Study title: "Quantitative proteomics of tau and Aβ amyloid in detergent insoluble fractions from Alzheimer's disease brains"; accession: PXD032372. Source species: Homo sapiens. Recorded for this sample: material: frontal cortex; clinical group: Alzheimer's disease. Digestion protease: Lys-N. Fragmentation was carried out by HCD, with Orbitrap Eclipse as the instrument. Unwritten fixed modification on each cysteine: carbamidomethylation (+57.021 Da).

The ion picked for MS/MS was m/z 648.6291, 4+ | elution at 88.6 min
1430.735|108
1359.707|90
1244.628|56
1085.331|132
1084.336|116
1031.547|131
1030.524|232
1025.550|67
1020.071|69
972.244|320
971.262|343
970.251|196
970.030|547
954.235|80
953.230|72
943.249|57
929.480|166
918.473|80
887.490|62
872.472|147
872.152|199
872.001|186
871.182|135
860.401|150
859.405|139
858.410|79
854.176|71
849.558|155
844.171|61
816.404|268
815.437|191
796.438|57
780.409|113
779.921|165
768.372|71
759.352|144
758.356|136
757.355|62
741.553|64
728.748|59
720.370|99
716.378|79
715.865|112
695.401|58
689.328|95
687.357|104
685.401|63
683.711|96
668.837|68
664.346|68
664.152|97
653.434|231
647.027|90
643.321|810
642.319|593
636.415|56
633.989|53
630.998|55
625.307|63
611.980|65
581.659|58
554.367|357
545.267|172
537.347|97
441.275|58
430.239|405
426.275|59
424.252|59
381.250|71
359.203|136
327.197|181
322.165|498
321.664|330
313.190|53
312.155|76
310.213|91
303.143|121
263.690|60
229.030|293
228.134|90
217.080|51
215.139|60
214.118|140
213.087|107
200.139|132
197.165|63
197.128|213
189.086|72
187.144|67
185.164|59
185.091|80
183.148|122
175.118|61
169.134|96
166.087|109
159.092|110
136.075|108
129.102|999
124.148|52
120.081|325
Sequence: KVVNIVPVIAKADTLTLEERVHF
Est. probability: 99%
Elemental formula: C119H199N31O33
Monoisotopic mass: 2590.4847 Da
Error: +1.0 ppm
Intensity explained: 27%
Bonds covered: 14 of 22
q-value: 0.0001
Protein's organism: Homo sapiens
Neutral mass: 2590.487 Da
Fragment annotation: 166.09 = y(1); 303.14 = y(2); 687.36 = y(5); 816.40 = y(6); 929.48 = y(7); 1030.52 = y(8); 1359.71 = y(11); 1430.74 = y(12); 715.87 = y(12)^2; 779.92 = y(13)^2; 815.44 = y(14)^2; 581.66 = y(15)^3; 970.03 = y(17)^2; 647.03 = y(17)^3; 441.28 = b(4); 554.37 = b(5); 653.43 = b(6); 849.56 = b(8); 310.21 = b(3)-17; 424.25 = b(4)-17; 537.35 = b(5)-17; 636.42 = b(6)-17; 313.19 = int. VVN; 381.25 = int. PVIA; 426.28 = int. VVNI; 120.08 = Imm-F